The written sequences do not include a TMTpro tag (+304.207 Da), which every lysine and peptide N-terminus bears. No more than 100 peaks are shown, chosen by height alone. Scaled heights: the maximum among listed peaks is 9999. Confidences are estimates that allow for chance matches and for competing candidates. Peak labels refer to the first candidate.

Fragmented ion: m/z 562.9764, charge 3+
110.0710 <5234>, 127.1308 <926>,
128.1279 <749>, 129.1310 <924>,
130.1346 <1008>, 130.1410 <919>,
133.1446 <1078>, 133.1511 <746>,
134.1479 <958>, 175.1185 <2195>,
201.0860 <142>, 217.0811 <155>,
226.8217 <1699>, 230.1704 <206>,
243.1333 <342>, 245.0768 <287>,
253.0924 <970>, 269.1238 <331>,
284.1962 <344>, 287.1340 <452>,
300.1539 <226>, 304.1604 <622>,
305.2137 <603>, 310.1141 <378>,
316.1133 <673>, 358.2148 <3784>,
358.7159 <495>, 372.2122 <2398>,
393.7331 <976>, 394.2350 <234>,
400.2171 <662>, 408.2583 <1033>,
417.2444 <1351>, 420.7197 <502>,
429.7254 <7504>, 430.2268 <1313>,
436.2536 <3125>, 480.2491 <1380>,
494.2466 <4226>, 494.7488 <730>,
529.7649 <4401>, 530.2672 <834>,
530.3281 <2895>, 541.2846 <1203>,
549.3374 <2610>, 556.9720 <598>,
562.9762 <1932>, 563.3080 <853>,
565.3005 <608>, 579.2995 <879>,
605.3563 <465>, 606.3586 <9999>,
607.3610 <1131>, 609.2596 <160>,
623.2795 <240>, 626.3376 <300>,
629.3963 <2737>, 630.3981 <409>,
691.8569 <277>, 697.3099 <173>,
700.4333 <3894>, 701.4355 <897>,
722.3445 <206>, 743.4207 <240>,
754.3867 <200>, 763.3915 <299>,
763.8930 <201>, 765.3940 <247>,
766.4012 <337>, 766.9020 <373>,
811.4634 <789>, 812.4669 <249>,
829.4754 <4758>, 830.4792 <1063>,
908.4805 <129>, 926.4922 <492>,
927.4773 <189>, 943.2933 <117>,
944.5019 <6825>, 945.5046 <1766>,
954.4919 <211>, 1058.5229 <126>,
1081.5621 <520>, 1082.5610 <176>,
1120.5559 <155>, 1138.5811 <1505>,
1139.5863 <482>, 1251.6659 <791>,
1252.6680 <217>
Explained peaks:
175.1185 → y1 +R
304.1604 → y2 +E
417.2444 → y3 +L
530.3281 → y4 +L
629.3963 → y5 +V
700.4333 → y6 +A
829.4754 → y7 +E
944.5019 → y8 +D
1081.5621 → y9 +H
541.2846 → y9^2
1138.5811 → y10 +G
1251.6659 → y11 +L
626.3376 → y11^2
436.2536 → b1 +M
549.3374 → b2 +L
606.3586 → b3 +G
743.4207 → b4 +H
372.2122 → b4^2
429.7254 → b5^2 +D
494.2466 → b6^2 +E
1058.5229 → b7 +A
529.7649 → b7^2
579.2995 → b8^2 +V
287.1340 → y2-NH3
400.2171 → y3-NH3
811.4634 → y7-H2O
926.4922 → y8-H2O
927.4773 → y8-NH3
420.7197 → b5-H2O^2
408.2583 → a1
556.9720 → prec-H2O^3
562.9762 → prec^3
201.0860 → internal EA
217.0811 → internal DE-CO
243.1333 → internal LE
245.0768 → internal DE
253.0924 → internal HD
284.1962 → internal AVL
300.1539 → internal EAV
310.1141 → internal GHD
316.1133 → internal DEA
110.0710 → imm(H)
305.2137 → whole tag
127.1308 → reporter
128.1279 → reporter
129.1310 → reporter
130.1346 → reporter
130.1410 → reporter
133.1446 → reporter
133.1511 → reporter
134.1479 → reporter
430.2268 → b5^2+i
494.7488 → b6^2+i
530.2672 → b7^2+i
563.3080 → prec^3+i
607.3610 → b3+i
630.3981 → y5+i
701.4355 → y6+i
812.4669 → y7-H2O+i
830.4792 → y7+i
945.5046 → y8+i
1082.5610 → y9+i
1139.5863 → y10+i
1252.6680 → y11+i
Putative peptide: MLGHDEAVLLER
Posterior probability: 0.99
Modified residues: only the fixed ones; Formula: C67[13C]7H124N18[15N]2O22S; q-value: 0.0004; Organism: Bdellovibrio bacteriovorus; Measured neutral mass: 1685.907 Da; Stretches of unproven order: none

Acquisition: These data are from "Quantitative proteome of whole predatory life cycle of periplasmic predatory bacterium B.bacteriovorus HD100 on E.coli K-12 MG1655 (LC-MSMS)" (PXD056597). Sampled organism(s): Bdellovibrio bacteriovorus HD100. Sample conditions: strain: HD100 and K-12 MG1655; material: cell pellet; genotype: wild type; medium: Ca/HEPES buffer. The proteins underwent trypsin digestion. Instrument | Orbitrap Fusion Lumos.